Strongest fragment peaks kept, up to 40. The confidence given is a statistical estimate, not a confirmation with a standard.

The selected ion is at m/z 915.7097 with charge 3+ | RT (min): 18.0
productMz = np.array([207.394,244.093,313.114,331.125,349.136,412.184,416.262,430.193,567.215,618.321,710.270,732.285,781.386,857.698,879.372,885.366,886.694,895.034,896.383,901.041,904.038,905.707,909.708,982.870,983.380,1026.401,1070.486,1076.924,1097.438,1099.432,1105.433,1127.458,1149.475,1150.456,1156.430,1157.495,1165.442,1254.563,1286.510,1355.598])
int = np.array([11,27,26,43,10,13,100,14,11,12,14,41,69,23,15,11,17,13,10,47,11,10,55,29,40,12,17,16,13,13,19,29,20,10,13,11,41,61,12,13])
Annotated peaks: 416.262 [y3] | 618.321 [y5] | 781.386 [y6] | 1070.486 [y9] | 1254.563 [y11] | 1355.598 [y12] | 1149.475 [y20(2+)] | 886.694 [y24(3+)] | 349.136 [b4] | 244.093 [b3-H2O] | 331.125 [b4-H2O] | 430.193 [b5-H2O] | 909.708 [p-H2O(3+)]
Likeliest peptide: SSSSVTTSETQPC(+57.02)TPSSSDYSDLQR + a calcium ion in place of two protons (+37.947 Da) (site open)
Probability: 40%
Lower-ranked matches: something else [60%]
Measured neutral mass: 2744.107 Da

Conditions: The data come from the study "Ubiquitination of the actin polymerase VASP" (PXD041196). Material from Homo sapiens was analysed. enzyme=trypsin. Fragmentation was carried out by HCD, with Q Exactive HF as the instrument.